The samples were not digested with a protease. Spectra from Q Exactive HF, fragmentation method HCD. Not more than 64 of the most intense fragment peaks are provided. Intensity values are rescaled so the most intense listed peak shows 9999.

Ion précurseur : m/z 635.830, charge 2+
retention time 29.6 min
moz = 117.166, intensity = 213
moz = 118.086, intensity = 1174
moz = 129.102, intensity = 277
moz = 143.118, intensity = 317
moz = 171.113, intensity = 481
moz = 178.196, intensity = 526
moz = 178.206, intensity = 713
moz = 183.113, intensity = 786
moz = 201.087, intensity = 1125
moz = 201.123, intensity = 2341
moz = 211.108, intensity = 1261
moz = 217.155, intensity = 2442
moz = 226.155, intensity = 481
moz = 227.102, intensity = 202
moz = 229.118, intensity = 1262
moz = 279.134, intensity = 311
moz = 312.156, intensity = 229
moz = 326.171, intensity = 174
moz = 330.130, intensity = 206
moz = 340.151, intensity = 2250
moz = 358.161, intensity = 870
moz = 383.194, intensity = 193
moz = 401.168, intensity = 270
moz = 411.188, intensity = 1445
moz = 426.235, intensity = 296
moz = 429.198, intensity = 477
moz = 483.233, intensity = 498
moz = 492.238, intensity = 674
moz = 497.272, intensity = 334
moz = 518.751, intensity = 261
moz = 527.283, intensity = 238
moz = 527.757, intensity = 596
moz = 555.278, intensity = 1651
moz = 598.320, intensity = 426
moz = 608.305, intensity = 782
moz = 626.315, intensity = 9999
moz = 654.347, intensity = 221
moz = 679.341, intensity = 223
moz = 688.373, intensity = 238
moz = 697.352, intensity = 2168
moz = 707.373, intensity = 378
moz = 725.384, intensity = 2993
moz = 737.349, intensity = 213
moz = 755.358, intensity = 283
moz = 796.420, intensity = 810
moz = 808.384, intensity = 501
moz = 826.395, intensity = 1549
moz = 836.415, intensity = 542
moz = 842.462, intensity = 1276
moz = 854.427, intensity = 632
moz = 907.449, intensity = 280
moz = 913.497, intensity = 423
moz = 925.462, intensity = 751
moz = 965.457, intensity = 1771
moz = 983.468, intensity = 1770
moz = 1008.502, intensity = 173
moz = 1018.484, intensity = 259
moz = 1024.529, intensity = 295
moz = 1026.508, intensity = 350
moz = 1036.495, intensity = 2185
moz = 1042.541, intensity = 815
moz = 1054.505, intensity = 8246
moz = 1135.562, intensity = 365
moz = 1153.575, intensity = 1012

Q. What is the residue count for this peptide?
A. 12 residues in total.

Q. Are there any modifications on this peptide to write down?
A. No, there is none to report.

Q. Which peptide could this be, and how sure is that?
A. EVEAPKAEEAVV
Chance of being right: 0.99

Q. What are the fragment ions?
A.
118.086,y1+
143.118,int AV-CO
171.113,int AV
201.087,int EA
201.123,a2+
211.108,b2-H2O+
217.155,y2+
226.155,int PK
229.118,b2+
330.130,int AEE
340.151,b3-H2O+
358.161,b3+
401.168,int AEEA
411.188,b4-H2O+
426.235,int EAPK
429.198,b4+
483.233,b9-H2O++
492.238,b9++
518.751,b10-H2O++
527.757,b10++
555.278,int PKAEE
626.315,int PKAEEA
654.347,b6+
707.373,b7-H2O+
725.384,b7+
836.415,b8-H2O+
842.462,y8+
854.427,b8+
913.497,y9+
965.457,b9-H2O+
983.468,b9+
1024.529,y10-H2O+
1026.508,a10+
1036.495,b10-H2O+
1042.541,y10+
1054.505,b10+
1135.562,b11-H2O+
1153.575,b11+